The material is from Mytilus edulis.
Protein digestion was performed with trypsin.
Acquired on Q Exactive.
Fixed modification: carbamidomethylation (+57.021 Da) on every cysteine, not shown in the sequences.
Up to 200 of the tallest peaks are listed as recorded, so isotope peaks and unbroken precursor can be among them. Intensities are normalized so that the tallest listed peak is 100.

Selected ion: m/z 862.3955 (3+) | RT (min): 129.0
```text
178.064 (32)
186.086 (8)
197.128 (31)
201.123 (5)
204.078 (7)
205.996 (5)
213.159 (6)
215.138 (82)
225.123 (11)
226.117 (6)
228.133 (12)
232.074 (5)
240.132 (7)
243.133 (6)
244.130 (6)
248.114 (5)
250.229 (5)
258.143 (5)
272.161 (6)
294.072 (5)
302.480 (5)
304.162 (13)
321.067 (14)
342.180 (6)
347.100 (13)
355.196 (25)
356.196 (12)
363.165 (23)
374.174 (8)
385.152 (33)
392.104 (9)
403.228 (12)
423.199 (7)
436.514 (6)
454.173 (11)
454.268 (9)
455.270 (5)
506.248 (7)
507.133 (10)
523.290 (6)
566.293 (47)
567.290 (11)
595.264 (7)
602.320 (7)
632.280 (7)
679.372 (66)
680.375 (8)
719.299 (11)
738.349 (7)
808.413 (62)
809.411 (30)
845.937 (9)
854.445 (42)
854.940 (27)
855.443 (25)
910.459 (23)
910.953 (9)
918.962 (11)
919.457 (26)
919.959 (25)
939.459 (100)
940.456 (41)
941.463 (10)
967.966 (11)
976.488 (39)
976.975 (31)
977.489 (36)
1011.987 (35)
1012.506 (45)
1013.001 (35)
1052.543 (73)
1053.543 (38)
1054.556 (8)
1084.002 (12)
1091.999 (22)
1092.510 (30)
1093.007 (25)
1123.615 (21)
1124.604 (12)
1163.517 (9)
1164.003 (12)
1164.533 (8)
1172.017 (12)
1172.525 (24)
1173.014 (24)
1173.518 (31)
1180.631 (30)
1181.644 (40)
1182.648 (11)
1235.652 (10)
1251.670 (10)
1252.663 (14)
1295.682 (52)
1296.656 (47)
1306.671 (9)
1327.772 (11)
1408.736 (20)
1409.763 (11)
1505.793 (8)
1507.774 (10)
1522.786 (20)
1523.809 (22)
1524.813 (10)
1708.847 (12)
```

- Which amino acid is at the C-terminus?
  R (arginine).

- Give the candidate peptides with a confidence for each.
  {"EICCADEGQNLDKLMELYVER": "99%"}

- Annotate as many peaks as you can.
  {"186.086": "internal GQ", "204.078": "internal CA-CO", "215.138": "a2", "225.123": "b2-H2O", "228.133": "internal NL", "232.074": "internal CA", "243.133": "b2", "244.130": "internal DK", "304.162": "y2", "321.067": "internal CC", "347.100": "internal CAD", "374.174": "internal LME", "385.152": "b3-H2O", "392.104": "internal CCA", "403.228": "y3", "507.133": "internal CCAD", "566.293": "y4", "679.372": "y5", "680.375": "y5 isotope", "808.413": "y6", "809.411": "y6 isotope", "845.937": "y14-NH3++", "854.445": "y14++", "854.940": "y14++ isotope", "855.443": "y14++ 2nd isotope", "910.459": "y15-NH3++", "910.953": "y15-NH3++ isotope", "918.962": "y15++", "939.459": "y7", "940.456": "y7 isotope", "941.463": "y7 2nd isotope", "967.966": "y16-NH3++", "976.488": "y16++", "1011.987": "y17++", "1052.543": "y8", "1053.543": "y8 isotope", "1054.556": "y8 2nd isotope", "1091.999": "y18++", "1092.510": "y18++ isotope", "1093.007": "y18++ 2nd isotope", "1163.517": "y19-NH3++", "1172.017": "y19++", "1172.525": "y19++ isotope", "1180.631": "y9", "1181.644": "y9 isotope", "1182.648": "y9 2nd isotope", "1295.682": "y10", "1408.736": "y11", "1505.793": "y12-NH3", "1522.786": "y12"}

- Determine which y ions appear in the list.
  y2, y3, y4, y5, y6, y7, y8, y9, y10, y11, y12, y14, y15, y16, y17, y18 and y19.

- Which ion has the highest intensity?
  m/z 939.459 represents y7, namely the last 7 residues (MELYVER), charge 1+.